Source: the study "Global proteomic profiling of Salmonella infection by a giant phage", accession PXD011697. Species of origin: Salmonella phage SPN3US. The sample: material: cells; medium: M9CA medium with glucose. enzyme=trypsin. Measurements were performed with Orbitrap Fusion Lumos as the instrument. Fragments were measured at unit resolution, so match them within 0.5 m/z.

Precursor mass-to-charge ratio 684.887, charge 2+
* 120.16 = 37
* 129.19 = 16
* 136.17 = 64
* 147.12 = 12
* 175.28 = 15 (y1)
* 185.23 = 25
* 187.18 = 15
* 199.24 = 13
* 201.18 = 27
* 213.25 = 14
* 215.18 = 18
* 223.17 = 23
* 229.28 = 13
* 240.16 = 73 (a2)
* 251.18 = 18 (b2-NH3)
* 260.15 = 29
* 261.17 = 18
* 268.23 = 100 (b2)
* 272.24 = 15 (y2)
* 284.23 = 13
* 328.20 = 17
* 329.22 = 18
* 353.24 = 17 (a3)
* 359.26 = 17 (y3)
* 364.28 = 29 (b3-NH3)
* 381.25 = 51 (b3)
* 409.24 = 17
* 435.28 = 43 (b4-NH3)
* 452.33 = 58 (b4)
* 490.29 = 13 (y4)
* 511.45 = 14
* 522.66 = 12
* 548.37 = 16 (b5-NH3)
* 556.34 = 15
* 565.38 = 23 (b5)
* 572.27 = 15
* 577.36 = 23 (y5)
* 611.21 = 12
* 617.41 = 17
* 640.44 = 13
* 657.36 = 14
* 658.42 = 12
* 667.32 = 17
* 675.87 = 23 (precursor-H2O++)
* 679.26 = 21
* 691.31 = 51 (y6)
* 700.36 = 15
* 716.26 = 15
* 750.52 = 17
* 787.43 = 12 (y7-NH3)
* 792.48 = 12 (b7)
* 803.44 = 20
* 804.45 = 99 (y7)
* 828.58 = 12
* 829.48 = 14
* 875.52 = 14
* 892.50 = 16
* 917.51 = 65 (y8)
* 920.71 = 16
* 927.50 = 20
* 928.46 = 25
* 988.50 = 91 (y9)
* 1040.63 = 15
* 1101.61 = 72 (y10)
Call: [Delta:H(2)C(2)]-QLLAILNSMSPR
Confidence: moderate
Measured neutral mass: 1367.759 Da